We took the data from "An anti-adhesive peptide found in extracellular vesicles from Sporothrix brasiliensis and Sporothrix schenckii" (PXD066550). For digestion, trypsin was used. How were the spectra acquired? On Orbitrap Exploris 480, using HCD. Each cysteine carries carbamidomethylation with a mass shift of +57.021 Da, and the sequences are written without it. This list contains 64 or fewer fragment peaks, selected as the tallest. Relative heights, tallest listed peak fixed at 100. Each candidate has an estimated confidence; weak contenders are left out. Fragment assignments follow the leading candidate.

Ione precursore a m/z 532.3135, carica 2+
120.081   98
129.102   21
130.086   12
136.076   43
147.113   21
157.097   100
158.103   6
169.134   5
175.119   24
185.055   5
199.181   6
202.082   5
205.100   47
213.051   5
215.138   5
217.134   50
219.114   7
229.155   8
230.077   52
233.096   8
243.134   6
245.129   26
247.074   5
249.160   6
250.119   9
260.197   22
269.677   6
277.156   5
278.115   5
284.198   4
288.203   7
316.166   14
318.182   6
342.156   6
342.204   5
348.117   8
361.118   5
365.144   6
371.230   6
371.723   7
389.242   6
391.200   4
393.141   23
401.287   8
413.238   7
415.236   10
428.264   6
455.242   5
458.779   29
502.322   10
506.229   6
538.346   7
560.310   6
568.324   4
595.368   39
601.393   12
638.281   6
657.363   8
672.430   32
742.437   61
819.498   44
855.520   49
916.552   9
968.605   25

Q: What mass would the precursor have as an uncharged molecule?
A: It comes to 1062.612 Da, via (m/z − 1.00728) × 2.

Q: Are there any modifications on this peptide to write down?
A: No reportable modification.

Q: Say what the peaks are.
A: 147.113 y1 | 260.197 y2 | 389.242 y3 | 502.322 y4 | 601.393 y5 | 672.430 y6 | 819.498 y7 | 916.552 y8 | 458.779 y8(2+) | 245.129 b2 | 129.102 y1-18 | 130.086 y1-17 | 371.230 y3-18 | 217.134 a2 | 284.198 int. AVL | 316.166 int. PFA | 318.182 int. FAV | 342.204 int. VLE | 413.238 int. AVLE | 415.236 int. PFAV | 657.363 int. PFAVLE | 120.081 immonium F

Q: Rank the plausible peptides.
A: FPFAVLEIK
Match probability: 0.99

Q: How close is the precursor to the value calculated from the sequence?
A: Taking 532.3130 as the calculated m/z, the error equals +1.0 ppm.